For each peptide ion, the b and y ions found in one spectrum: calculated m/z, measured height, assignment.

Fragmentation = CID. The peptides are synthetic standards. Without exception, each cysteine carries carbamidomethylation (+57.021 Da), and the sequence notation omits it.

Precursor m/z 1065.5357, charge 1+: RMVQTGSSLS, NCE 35
* 306.166 -> 2 y3+
* 387.217 -> 2 b3+
* 515.276 -> 5 b4+
* 616.324 -> 3 b5+
* 673.345 -> 8 b6+
* 679.326 -> 2 y7+
* 760.377 -> 6 b7+
* 778.394 -> 9 y8+
* 847.409 -> 31 b8+
* 909.435 -> 2 y9+
* 960.493 -> 100 b9+

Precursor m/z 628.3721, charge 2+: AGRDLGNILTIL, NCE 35
* 245.186 -> 22 y2+
* 346.234 -> 13 y3+
* 399.217 -> 9 b8++
* 455.759 -> 17 b9++
* 459.318 -> 17 y4+
* 506.283 -> 87 b10++
* 513.278 -> 9 b5+
* 562.825 -> 100 b11++
* 564.343 -> 4 y10++
* 572.402 -> 17 y5+
* 684.342 -> 13 b7+
* 797.426 -> 48 b8+
* 910.510 -> 74 b9+
* 1011.558 -> 83 b10+

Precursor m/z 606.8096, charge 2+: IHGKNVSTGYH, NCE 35
* 251.150 -> 52 b2+
* 308.172 -> 8 b3+
* 419.233 -> 5 b8++
* 436.267 -> 8 b4+
* 453.227 -> 2 y8++
* 481.738 -> 5 y9++
* 529.275 -> 3 b10++
* 550.310 -> 100 b5+
* 564.241 -> 10 y5+
* 649.378 -> 3 b6+
* 777.353 -> 31 y7+
* 905.448 -> 8 y8+
* 962.469 -> 100 y9+
* 1099.528 -> 3 y10+

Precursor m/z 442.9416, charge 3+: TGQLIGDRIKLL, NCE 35
* 132.102 -> 3 y1+
* 159.076 -> 15 b2+
* 245.186 -> 4 y2+
* 287.135 -> 16 b3+
* 321.737 -> 6 y5++
* 373.281 -> 2 y3+
* 379.250 -> 3 y6++
* 400.219 -> 13 b4+
* 407.761 -> 40 y7++
* 421.230 -> 29 b8++
* 464.303 -> 60 y8++
* 477.772 -> 2 b9++
* 486.365 -> 3 y4+
* 513.303 -> 7 b5+
* 520.845 -> 100 y9++
* 541.819 -> 3 b10++
* 570.325 -> 3 b6+
* 584.874 -> 83 y10++
* 598.362 -> 6 b11++
* 613.385 -> 76 y11++
* 642.466 -> 2 y5+
* 685.352 -> 1 b7+
* 814.515 -> 3 y7+